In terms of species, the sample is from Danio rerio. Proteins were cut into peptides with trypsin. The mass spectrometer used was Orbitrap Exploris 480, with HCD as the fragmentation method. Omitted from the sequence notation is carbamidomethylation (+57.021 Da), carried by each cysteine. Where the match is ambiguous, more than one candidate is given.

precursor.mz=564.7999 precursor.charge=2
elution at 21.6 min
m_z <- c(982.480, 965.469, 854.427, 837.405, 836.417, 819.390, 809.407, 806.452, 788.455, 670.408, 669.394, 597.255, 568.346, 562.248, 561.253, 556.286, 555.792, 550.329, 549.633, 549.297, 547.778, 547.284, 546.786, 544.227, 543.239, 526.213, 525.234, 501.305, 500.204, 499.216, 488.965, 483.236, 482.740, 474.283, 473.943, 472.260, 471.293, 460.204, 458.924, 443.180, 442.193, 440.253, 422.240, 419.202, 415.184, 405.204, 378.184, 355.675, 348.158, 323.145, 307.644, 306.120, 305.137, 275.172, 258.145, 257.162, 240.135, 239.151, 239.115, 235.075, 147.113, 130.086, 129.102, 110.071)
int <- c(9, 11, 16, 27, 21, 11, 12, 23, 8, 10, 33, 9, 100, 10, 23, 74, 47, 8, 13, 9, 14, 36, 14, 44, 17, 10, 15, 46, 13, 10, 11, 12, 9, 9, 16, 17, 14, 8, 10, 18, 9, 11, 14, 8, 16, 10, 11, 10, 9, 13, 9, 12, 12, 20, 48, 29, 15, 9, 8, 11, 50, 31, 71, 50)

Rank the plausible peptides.
QGHHTPPVQK
Est. probability: 99%
Also possible: none

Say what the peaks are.
147.113 (y1); 275.172 (y2); 471.293 (y4); 568.346 (y5); 669.394 (y6); 806.452 (y7); 472.260 (y8++); 323.145 (b3); 460.204 (b4); 561.253 (b5); 378.184 (b7++); 854.427 (b8); 982.480 (b9); 129.102 (y1-H2O); 130.086 (y1-NH3); 257.162 (y2-H2O); 258.145 (y2-NH3); 305.137 (b3-H2O); 306.120 (b3-NH3); 442.193 (b4-H2O); 443.180 (b4-NH3); 543.239 (b5-H2O); 544.227 (b5-NH3); 836.417 (b8-H2O); 837.405 (b8-NH3); 419.202 (b8-NH3++); 965.469 (b9-NH3); 482.740 (b9-H2O++); 483.236 (b9-NH3++); 555.792 (precursor-H2O++); 556.286 (precursor-NH3++); 239.115 (int. HT); 422.240 (int. PPVQ); 110.071 (Imm-H)

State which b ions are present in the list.
b3, b4, b5, b7, b8 and b9.

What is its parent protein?
Cytochrome c oxidase subunit 3 (mt-co3, Q9MIY4), residues 68 to 77.

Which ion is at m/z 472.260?
That's y8++ at m/z 472.260, in other words the last 8 residues (HHTPPVQK), charge 2+.